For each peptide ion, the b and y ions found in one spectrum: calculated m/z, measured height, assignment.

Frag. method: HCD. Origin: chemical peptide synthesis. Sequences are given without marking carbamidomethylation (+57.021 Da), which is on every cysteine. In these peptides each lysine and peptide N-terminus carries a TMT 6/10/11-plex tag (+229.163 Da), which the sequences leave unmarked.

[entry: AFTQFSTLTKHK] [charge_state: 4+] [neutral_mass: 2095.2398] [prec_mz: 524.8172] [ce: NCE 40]
|m/z|I|Ion|
|---|---|---|
|257.171|12|y2(2+)|
|290.869|2|y3(3+)|
|301.207|54|b1|
|324.552|5|y4(3+)|
|362.246|4|y5(3+)|
|376.276|65|y1|
|395.929|2|y6(3+)|
|424.940|2|y7(3+)|
|435.800|29|y3(2+)|
|448.276|83|b2|
|486.324|72|y4(2+)|
|513.335|55|y2|
|542.866|43|y5(2+)|
|549.323|74|b3|
|550.331|19|y10(3+)|
|593.390|52|y6(2+)|
|636.906|64|y7(2+)|
|677.382|100|b4|
|710.440|31|y8(2+)|
|824.450|13|b5|
|870.593|4|y3|
|898.527|2|y11(2+)|
|911.482|4|b6|
|971.640|4|y4|
//

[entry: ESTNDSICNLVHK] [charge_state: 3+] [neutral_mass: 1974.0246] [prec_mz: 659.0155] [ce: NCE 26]
|m/z|I|Ion|
|---|---|---|
|257.171|45|y2(2+)|
|306.705|21|y3(2+)|
|359.213|3|b1|
|363.247|5|y4(2+)|
|376.276|34|y1|
|420.269|4|y5(2+)|
|500.284|17|y6(2+)|
|513.335|100|y2|
|600.342|25|y8(2+)|
|612.403|51|y3|
|725.487|5|y4|
|776.362|18|b5|
|800.385|28|b12(2+)|
|839.530|11|y5|
|863.394|20|b6|
|976.478|44|b7|
|999.561|10|y6|
|1136.509|3|b8|
|1250.552|15|b9|
|1363.636|9|b10|
|1462.704|13|b11|
//

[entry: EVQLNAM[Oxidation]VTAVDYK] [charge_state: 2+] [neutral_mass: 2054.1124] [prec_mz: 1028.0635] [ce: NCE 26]
|m/z|I|Ion|
|---|---|---|
|359.213|16|b1|
|376.276|18|y1|
|458.281|23|b2|
|539.339|100|y2|
|586.340|27|b3|
|654.366|27|y3|
|699.424|24|b4|
|753.434|10|y4|
|813.467|18|b5|
|824.472|11|y5|
|848.961|3|y13(2+)|
|884.504|13|b6|
|925.519|20|y6|
|1024.588|9|y7|
|1031.539|8|b7|
|1130.608|10|b8|
|1171.623|5|y8|
|1231.655|3|b9|
|1242.660|4|y9|
|1302.693|3|b10|
|1356.703|7|y10|
|1401.761|6|b11|
|1469.787|3|y11|
|1516.788|10|b12|
//